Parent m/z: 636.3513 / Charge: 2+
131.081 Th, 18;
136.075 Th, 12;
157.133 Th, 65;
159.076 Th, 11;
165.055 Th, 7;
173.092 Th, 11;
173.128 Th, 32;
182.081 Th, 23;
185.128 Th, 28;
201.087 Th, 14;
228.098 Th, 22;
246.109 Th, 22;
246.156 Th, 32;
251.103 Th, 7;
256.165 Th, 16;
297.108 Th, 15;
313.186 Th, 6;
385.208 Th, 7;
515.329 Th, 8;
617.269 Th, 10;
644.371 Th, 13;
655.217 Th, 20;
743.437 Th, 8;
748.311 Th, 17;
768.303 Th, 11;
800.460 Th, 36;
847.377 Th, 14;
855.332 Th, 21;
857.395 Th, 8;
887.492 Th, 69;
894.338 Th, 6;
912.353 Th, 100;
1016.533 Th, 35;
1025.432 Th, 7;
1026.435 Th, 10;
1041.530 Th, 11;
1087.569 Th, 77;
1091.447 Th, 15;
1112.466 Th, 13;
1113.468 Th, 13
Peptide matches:
- AIAESGVERQVL (0.99)
Modifications: none
Calculated mass: 1270.6881 Da
Precursor mass error: -0.1 ppm
From protein: Proteasome subunit beta type-6 (PSMB6, P28072)
Position in protein: 212-223
Neutral mass: 1270.688 Da
Stretches of unproven order: A1-I2, R9-Q10, V11-L12
Peak identities: 157.133 a2+ | 173.092 int AE-CO | 185.128 b2+ | 201.087 int AE | 256.165 b3+ | 385.208 b4+ | 515.329 y4+ | 644.371 y5+ | 743.437 y6+ | 800.460 y7+ | 887.492 y8+ | 1016.533 y9+ | 1041.530 b10+ | 1087.569 y10+

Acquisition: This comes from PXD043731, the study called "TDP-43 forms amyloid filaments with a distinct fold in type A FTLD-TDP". This one is from Homo sapiens. Peptides were generated by digestion with chymotrypsin. Fragment spectra were generated by HCD and measured on Orbitrap Eclipse.